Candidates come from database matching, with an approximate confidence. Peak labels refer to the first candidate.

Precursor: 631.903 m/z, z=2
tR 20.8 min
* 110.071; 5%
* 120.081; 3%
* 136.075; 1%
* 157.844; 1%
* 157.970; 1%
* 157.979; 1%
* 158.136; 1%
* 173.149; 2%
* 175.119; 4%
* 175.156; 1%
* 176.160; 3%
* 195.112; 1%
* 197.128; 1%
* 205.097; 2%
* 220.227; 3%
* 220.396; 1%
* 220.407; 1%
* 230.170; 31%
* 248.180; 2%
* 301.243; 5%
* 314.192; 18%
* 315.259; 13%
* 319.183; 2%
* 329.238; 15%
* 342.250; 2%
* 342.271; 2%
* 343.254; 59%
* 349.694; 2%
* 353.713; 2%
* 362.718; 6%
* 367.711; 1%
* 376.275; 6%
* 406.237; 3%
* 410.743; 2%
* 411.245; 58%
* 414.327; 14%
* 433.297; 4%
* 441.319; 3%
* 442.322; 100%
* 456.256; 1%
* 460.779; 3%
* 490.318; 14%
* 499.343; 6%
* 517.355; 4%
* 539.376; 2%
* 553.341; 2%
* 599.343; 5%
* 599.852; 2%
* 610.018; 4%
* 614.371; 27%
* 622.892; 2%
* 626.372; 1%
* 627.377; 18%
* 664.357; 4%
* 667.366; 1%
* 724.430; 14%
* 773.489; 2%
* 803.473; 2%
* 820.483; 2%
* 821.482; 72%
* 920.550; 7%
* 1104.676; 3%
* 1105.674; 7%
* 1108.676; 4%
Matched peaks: 376.275 [y1+] | 433.297 [y2+] | 490.318 [y3+] | 627.377 [y4+] | 314.192 [y4++] | 724.430 [y5+] | 362.718 [y5++] | 821.482 [y6+] | 411.245 [y6++] | 920.550 [y7+] | 460.779 [y7++] | 343.254 [b1+] | 442.322 [b2+] | 539.376 [b3+] | 773.489 [b5+] | 315.259 [a1+] | 414.327 [a2+] | 622.892 [p-H2O++] | 195.112 [int. PP] | 197.128 [int. VP] | 110.071 [immonium H] | 230.170 [cleaved tag]
Sequence: (tmt)-LVPPHGGK(tmt), 0.99
Chemical formula: C53[13C]8H101N13[15N]2O13
Calculated monoisotopic mass: 1261.7912 Da
Bonds covered: 7 of 7
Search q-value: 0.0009
Source protein: sulfate adenylyltransferase (sat, A0A6P1ZKR7)
Residues: 4-11
Species: Oceanidesulfovibrio marinus
Measured neutral mass: 1261.791 Da
Residues whose order the peaks leave open: none

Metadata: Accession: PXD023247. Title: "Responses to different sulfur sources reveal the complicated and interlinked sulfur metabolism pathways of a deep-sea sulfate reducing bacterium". Sample: Oceanidesulfovibrio marinus. Sample conditions: run type: fraction series; strain: CS1; material: cells. Digest: trypsin. Run on Q Exactive Plus, fragmented with HCD.